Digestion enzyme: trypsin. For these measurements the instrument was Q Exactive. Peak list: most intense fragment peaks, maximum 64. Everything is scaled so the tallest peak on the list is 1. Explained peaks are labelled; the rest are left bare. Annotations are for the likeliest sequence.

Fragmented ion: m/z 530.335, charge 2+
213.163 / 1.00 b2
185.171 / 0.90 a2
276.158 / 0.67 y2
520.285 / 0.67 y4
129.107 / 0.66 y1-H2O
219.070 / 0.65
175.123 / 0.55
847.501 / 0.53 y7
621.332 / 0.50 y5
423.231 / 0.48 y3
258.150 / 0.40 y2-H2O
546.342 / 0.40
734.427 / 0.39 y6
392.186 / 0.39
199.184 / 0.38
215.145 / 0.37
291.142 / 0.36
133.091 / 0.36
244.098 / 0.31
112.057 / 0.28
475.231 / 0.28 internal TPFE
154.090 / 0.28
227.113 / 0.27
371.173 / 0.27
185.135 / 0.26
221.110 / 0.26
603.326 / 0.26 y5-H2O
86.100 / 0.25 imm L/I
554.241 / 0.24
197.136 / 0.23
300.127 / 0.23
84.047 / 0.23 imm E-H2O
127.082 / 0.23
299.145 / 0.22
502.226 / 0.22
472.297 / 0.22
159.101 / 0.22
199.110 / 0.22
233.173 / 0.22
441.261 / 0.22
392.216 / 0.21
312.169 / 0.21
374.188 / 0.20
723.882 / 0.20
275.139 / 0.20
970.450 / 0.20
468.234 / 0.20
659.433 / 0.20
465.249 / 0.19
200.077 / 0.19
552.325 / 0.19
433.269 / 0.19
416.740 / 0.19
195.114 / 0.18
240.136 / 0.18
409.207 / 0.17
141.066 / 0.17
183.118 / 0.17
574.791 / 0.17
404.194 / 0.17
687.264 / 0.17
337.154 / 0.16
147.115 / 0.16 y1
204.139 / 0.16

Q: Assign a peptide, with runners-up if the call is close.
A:
  VILITPFEK | very high

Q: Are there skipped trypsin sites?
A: No site was missed.

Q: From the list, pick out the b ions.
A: b2.